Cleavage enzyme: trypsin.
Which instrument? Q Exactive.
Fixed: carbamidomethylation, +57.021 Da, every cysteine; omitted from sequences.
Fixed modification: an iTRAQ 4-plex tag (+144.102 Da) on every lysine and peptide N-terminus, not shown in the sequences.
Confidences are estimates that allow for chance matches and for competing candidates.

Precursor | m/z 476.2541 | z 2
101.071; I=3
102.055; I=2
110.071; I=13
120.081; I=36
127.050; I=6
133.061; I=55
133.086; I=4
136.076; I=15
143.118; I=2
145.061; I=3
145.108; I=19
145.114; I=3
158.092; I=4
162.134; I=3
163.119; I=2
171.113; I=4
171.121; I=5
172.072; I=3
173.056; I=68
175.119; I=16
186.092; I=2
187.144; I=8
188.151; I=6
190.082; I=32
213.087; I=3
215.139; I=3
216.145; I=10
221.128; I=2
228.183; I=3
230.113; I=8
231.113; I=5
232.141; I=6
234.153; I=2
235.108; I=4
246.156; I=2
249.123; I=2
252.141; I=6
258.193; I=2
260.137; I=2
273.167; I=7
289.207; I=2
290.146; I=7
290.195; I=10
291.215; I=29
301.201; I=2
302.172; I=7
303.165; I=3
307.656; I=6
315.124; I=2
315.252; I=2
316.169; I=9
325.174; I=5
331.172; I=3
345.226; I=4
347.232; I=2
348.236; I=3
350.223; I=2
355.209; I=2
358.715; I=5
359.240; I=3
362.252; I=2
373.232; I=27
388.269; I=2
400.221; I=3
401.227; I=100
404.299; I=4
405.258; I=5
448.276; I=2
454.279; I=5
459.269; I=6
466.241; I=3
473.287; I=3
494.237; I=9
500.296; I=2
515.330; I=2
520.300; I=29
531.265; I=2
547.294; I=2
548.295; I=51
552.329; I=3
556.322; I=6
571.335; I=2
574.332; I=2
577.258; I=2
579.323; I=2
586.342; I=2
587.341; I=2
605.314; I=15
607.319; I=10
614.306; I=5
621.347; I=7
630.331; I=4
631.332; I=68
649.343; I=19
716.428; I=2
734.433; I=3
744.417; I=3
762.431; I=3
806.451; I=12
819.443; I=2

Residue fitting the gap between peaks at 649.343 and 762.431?
With a residue mass of 113.084, leucine or isoleucine (L/I) matches the gap of 113.088.

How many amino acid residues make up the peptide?
Residues: 8.

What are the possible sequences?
{"AGQFTLGN": "almost certain, 99%"}

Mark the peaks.
401.227 -> b(3) | 631.332 -> b(5)-18 | 173.056 -> y(2)-17 | 133.061 -> y(1) | 548.295 -> b(4) | 120.081 -> imm. F | 190.082 -> y(2) | 520.300 -> a(4) | 373.232 -> a(3) | 145.108 -> tag ion | 649.343 -> b(5) | 216.145 -> b(1) | 187.144 -> internal TL-28 | 621.347 -> a(5) | 273.167 -> b(2) | 188.151 -> a(1) | 231.113 -> internal FT-18 | 171.113 -> internal LG | 172.072 -> y(2)-18 | 762.431 -> b(6) | 215.139 -> internal TL | 303.165 -> y(3) | 744.417 -> b(6)-18 | 734.433 -> a(6) | 101.071 -> imm. Q | 221.128 -> internal FT-28 | 819.443 -> b(7) | 531.265 -> b(4)-17 | 249.123 -> internal FT | 143.118 -> internal LG-28

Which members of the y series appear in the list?
y1, y2 and y3.